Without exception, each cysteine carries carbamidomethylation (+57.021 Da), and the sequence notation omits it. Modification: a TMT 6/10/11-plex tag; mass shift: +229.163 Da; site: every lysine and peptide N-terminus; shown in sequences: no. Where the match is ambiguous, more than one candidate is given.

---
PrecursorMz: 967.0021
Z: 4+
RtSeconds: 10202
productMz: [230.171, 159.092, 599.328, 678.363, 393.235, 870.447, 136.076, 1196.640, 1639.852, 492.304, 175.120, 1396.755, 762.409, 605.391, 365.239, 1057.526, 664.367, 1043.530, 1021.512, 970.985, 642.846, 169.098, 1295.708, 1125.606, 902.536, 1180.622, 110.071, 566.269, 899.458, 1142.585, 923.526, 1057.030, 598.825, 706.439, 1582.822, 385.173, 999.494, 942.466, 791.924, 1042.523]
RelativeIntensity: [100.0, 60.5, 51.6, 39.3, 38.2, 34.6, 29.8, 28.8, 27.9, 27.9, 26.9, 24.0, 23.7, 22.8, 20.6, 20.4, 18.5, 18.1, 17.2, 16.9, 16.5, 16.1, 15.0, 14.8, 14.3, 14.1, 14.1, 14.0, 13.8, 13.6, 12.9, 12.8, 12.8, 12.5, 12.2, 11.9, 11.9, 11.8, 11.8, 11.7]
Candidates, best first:
#1 YVLTGRYDSAPATDGSGTALGWTVAW[Oxidation]KNNYR (90%)
Modifications: oxidation on W26; Calculated mass: 3863.9637 Da; Error: +4.0 ppm; Intensity explained: 89%; Bonds covered: 22 of 30; Taxon: Streptomyces avidinii; Order not shown by the fragments: G5-D8, P11-A12, T13-D14, G15-S16, N28-Y30
Labelled peaks: 136.076 imm(Y); 159.092 imm(W); 169.098 int(AP); 175.120 y(1); 230.171 cleaved tag; 365.239 a(1); 385.173 int(PATD); 393.235 b(1); 492.304 b(2); 566.269 y(4); 598.825 y(7)^2; 599.328 b(8)^2; 605.391 b(3); 642.846 b(9)^2; 678.363 b(10)^2; 706.439 b(4); 762.409 b(12)^2; 791.924 y(10)^2; 870.447 b(14)^2; 902.536 b(6)-NH3; 923.526 y(5); 942.466 b(16)^2; 970.985 b(17)^2; 1021.512 b(18)^2; 1057.030 b(19)^2; 1057.526 b(19)^2 13C; 1125.606 y(6); 1180.622 b(8)-NH3; 1196.640 y(7); 1295.708 y(8); 1396.755 y(9); 1582.822 y(10); 1639.852 y(11)

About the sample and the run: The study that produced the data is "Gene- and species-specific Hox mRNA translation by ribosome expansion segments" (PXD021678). This sample is of Mus musculus origin. The sample: strain: C3H/10T1/2; material: cell lysate; extract: 4xS1m aptamer RNA pulldown, RNase A eluate. Protein digestion was performed with trypsin. Mass spectrometer LTQ Orbitrap Elite, fragmentation HCD.